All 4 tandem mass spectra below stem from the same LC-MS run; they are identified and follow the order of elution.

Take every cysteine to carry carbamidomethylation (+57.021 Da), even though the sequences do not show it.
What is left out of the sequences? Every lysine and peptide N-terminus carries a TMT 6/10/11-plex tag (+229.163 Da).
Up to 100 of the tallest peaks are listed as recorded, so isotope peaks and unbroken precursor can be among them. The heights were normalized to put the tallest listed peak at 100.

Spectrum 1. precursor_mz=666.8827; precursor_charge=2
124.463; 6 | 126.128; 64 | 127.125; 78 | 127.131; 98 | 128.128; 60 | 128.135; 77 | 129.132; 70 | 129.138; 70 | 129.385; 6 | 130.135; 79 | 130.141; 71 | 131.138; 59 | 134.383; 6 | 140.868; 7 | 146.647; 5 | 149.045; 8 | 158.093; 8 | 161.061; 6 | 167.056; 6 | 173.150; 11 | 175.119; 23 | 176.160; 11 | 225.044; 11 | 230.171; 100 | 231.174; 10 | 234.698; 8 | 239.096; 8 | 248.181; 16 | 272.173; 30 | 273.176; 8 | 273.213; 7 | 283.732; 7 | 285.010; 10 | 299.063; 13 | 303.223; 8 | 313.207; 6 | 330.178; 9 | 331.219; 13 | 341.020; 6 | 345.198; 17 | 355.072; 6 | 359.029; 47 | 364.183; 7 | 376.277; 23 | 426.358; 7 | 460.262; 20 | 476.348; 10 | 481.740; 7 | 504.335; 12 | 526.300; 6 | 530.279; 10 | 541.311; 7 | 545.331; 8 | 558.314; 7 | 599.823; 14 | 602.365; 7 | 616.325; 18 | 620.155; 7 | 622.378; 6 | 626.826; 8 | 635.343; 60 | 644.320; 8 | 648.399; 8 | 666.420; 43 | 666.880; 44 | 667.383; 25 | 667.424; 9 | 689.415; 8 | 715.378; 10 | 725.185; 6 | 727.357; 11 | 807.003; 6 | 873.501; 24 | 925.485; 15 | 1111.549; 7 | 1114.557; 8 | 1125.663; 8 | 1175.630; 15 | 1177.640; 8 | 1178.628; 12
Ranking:
1) TEPSANQK: 90%
Calculated monoisotopic mass: 1331.7451 Da | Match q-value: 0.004 | Protein's organism: Mus musculus | Observed mass: 1331.751 Da
Fragment annotation:
126.128 → reporter ion
127.125 → reporter ion
127.131 → reporter ion
128.128 → reporter ion
128.135 → reporter ion
129.132 → reporter ion
129.138 → reporter ion
130.135 → reporter ion
130.141 → reporter ion
131.138 → reporter ion
230.171 → tag ion
231.174 → tag ion 13C
303.223 → a1
331.219 → b1
376.277 → y1
460.262 → b2
504.335 → y2
666.880 → precursor 2+
667.383 → precursor 2+ 13C
689.415 → y4
715.378 → b5
873.501 → y6

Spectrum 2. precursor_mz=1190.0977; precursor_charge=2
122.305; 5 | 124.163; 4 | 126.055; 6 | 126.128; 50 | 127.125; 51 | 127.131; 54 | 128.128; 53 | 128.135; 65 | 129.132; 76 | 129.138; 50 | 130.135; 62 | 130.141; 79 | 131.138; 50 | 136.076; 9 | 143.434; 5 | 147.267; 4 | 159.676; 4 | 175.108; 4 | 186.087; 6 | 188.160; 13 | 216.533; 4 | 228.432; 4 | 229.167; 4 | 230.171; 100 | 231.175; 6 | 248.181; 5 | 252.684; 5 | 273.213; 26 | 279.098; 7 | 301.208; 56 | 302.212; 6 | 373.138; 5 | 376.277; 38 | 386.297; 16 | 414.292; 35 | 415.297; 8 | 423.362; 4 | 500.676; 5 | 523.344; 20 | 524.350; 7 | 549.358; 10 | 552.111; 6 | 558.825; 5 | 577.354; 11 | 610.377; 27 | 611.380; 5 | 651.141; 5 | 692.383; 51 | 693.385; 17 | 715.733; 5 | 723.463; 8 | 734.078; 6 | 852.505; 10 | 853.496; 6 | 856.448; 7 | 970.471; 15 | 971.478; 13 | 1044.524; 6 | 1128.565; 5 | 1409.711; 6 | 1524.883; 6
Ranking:
1) ALYDYDGQEQDELSFK: 99%
Calculated monoisotopic mass: 2378.1684 Da | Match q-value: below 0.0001 | Protein's organism: Mus musculus | Observed mass: 2378.181 Da
Fragment annotation:
126.128 → reporter ion
127.125 → reporter ion
127.131 → reporter ion
128.128 → reporter ion
128.135 → reporter ion
129.132 → reporter ion
129.138 → reporter ion
130.135 → reporter ion
130.141 → reporter ion
131.138 → reporter ion
136.076 → immonium Y
186.087 → int. GQ
230.171 → tag ion
231.175 → tag ion 13C
273.213 → a1
279.098 → int. YD
301.208 → b1
302.212 → b1 13C
373.138 → int. EQD
376.277 → y1
386.297 → a2
414.292 → b2
415.297 → b2 13C
523.344 → y2
524.350 → y2 13C
549.358 → a3
577.354 → b3
610.377 → y3
611.380 → y3 13C
692.383 → b4
693.385 → b4 13C
723.463 → y4
852.505 → y5
970.471 → b6
971.478 → b6 13C
1409.711 → y10

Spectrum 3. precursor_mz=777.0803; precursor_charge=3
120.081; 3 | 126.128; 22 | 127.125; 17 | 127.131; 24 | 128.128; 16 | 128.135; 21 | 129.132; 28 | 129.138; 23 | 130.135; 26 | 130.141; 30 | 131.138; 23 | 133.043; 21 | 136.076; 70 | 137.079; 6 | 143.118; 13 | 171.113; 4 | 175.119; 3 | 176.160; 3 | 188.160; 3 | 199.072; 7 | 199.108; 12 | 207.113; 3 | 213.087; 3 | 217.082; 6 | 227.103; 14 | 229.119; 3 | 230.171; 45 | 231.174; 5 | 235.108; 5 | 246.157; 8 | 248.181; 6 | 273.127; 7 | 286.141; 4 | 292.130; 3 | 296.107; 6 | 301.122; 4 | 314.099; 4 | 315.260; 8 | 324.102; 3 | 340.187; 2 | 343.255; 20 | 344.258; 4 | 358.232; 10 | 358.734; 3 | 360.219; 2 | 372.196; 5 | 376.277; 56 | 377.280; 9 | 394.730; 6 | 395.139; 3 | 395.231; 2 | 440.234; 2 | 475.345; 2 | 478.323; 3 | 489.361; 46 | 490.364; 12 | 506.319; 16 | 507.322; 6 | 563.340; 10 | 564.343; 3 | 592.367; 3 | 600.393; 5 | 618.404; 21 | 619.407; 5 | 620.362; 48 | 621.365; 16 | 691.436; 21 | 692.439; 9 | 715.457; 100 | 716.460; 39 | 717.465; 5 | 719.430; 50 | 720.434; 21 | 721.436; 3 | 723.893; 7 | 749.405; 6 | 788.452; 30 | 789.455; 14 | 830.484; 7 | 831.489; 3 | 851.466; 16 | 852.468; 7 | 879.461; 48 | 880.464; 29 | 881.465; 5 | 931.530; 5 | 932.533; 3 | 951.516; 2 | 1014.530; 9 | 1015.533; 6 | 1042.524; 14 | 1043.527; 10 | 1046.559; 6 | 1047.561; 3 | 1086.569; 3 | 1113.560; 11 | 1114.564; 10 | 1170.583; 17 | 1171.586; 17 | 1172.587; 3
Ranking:
1) LYGGVCYAGIDTDPELK: 99%
Calculated monoisotopic mass: 2328.2077 Da | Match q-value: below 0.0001 | Observed mass: 2328.219 Da
Fragment annotation:
126.128 → reporter ion
127.125 → reporter ion
127.131 → reporter ion
128.128 → reporter ion
128.135 → reporter ion
129.132 → reporter ion
129.138 → reporter ion
130.135 → reporter ion
130.141 → reporter ion
131.138 → reporter ion
133.043 → immonium C(cam)
136.076 → immonium Y
137.079 → immonium Y 13C
143.118 → int. GI-CO
171.113 → int. GI
199.072 → int. DT-H2O
199.108 → int. PE-CO
207.113 → int. YA-CO
213.087 → int. DP
217.082 → int. DT
227.103 → int. PE
229.119 → int. ID
230.171 → tag ion
231.174 → tag ion 13C
235.108 → int. YA
286.141 → int. GID
292.130 → int. YAG
296.107 → int. CY-CO
315.260 → a1
324.102 → int. CY
340.187 → int. PEL
343.255 → b1
344.258 → b1 13C
358.232 → y4 2+
358.734 → y4 2+ 13C
376.277 → y1
377.280 → y1 13C
395.139 → int. CYA
478.323 → a2
489.361 → y2
490.364 → y2 13C
506.319 → b2
507.322 → b2 13C
563.340 → b3
564.343 → b3 13C
592.367 → a4
600.393 → y3-H2O
618.404 → y3
619.407 → y3 13C
620.362 → b4
621.365 → b4 13C
691.436 → a5
692.439 → a5 13C
715.457 → y4
716.460 → y4 13C
717.465 → y4 13C2
719.430 → b5
720.434 → b5 13C
721.436 → b5 13C2
830.484 → y5
831.489 → y5 13C
851.466 → a6
852.468 → a6 13C
879.461 → b6
880.464 → b6 13C
881.465 → b6 13C2
931.530 → y6
932.533 → y6 13C
1014.530 → a7
1015.533 → a7 13C
1042.524 → b7
1043.527 → b7 13C
1046.559 → y7
1047.561 → y7 13C
1113.560 → b8
1114.564 → b8 13C
1170.583 → b9
1171.586 → b9 13C
1172.587 → b9 13C2

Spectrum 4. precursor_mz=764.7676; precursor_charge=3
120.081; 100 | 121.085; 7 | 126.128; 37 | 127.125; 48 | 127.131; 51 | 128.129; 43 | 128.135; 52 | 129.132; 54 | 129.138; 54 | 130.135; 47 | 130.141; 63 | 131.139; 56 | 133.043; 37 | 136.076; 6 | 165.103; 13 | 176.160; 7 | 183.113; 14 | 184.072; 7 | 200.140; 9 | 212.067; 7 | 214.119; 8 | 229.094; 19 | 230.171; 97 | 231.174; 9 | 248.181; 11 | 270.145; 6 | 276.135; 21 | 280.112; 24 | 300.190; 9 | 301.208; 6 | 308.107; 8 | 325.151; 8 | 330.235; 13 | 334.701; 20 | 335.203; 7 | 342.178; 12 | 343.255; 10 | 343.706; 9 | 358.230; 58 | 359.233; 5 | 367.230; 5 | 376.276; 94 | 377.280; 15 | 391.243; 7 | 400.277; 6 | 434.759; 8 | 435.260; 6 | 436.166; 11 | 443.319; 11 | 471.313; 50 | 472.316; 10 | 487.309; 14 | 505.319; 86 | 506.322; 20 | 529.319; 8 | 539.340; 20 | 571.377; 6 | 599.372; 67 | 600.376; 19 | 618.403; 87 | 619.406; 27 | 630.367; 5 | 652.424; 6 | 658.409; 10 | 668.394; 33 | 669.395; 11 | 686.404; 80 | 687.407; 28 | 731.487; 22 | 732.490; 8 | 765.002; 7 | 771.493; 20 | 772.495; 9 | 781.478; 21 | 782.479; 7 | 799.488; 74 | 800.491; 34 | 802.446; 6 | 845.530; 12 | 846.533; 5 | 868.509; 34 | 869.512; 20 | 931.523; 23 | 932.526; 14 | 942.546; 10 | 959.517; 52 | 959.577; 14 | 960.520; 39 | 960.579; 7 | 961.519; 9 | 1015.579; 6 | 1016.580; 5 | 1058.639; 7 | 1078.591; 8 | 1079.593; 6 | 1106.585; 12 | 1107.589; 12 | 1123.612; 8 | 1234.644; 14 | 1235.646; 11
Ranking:
1) QIQSLCFQVNNLLEK: 99%
Calculated monoisotopic mass: 2291.2713 Da | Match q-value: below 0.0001 | Protein's organism: Mus musculus | Observed mass: 2291.281 Da
Fragment annotation:
120.081 → immonium F
121.085 → immonium F 13C
126.128 → reporter ion
127.125 → reporter ion
127.131 → reporter ion
128.129 → reporter ion
128.135 → reporter ion
129.132 → reporter ion
129.138 → reporter ion
130.135 → reporter ion
130.141 → reporter ion
131.139 → reporter ion
133.043 → immonium C(cam)
214.119 → int. VN
229.094 → int. NN
230.171 → tag ion
231.174 → tag ion 13C
276.135 → int. FQ
280.112 → int. CF-CO
308.107 → int. CF
330.235 → a1
342.178 → int. QVN
358.230 → b1
359.233 → b1 13C
376.276 → y1
377.280 → y1 13C
436.166 → int. CFQ
443.319 → a2
471.313 → b2
472.316 → b2 13C
487.309 → y2-H2O
505.319 → y2
506.322 → y2 13C
571.377 → a3
599.372 → b3
600.376 → b3 13C
618.403 → y3
619.406 → y3 13C
658.409 → a4
668.394 → b4-H2O
669.395 → b4-H2O 13C
686.404 → b4
687.407 → b4 13C
731.487 → y4
732.490 → y4 13C
771.493 → a5
772.495 → a5 13C
781.478 → b5-H2O
782.479 → b5-H2O 13C
799.488 → b5
800.491 → b5 13C
845.530 → y5
846.533 → y5 13C
931.523 → a6
932.526 → a6 13C
942.546 → y6-NH3
959.517 → b6
959.577 → y6
960.520 → b6 13C
960.579 → y6 13C
961.519 → b6 13C2
1058.639 → y7
1078.591 → a7
1079.593 → a7 13C
1106.585 → b7
1107.589 → b7 13C
1234.644 → b8
1235.646 → b8 13C

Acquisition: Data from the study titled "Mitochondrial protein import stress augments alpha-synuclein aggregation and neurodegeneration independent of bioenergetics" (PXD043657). This one is from Mus musculus. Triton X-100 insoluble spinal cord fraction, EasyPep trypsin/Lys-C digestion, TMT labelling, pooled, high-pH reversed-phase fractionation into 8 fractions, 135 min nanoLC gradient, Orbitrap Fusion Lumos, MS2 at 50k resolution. Experimental condition: material: spinal cord, Triton X-100 insoluble fraction; extract: 0.5% Triton X-100 insoluble fraction. Peptides were produced with trypsin as the protease. The instrument used was Orbitrap Fusion Lumos.